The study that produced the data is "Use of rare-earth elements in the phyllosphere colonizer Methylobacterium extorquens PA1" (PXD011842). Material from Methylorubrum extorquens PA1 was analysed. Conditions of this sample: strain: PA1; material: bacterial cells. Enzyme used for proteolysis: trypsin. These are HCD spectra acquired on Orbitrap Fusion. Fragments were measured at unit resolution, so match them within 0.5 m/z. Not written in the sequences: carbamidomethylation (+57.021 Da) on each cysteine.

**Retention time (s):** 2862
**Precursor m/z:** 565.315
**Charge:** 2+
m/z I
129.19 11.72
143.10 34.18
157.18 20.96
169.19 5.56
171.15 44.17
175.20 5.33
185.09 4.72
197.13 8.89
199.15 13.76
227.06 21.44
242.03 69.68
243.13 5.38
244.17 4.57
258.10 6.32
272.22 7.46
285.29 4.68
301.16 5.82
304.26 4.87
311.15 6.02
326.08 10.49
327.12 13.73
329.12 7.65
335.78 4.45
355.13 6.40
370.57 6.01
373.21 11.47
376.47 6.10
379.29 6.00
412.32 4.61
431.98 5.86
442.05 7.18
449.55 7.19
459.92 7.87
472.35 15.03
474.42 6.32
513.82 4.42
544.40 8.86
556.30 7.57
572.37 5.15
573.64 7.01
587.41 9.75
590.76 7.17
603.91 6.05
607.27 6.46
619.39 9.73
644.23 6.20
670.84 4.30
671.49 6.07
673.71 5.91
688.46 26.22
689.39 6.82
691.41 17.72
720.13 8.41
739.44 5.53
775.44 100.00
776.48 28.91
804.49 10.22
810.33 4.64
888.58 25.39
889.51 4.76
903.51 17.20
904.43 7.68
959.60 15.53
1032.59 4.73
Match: GLAISTDVTPR [0.99]
Mods: none | Calculated monoisotopic mass: 1128.6139 Da | Source protein: Phosphoribosylformylglycinamidine synthase subunit PurL (purL, A0AAX3WEU2) | Location: 450-460 | Protein's organism: Methylorubrum extorquens | Order not shown by the fragments: G1-L2
Assignments:
775.44  y7
242.03  b3
171.15  b2
143.10  a2
776.48  y7 isotope
688.46  y6
888.58  y8
157.18  y1-H2O
959.60  y9
472.35  y4
373.21  y3
587.41  y5
272.22  y2
689.39  y6 isotope
739.44  b8-H2O
175.20  y1
889.51  y8 isotope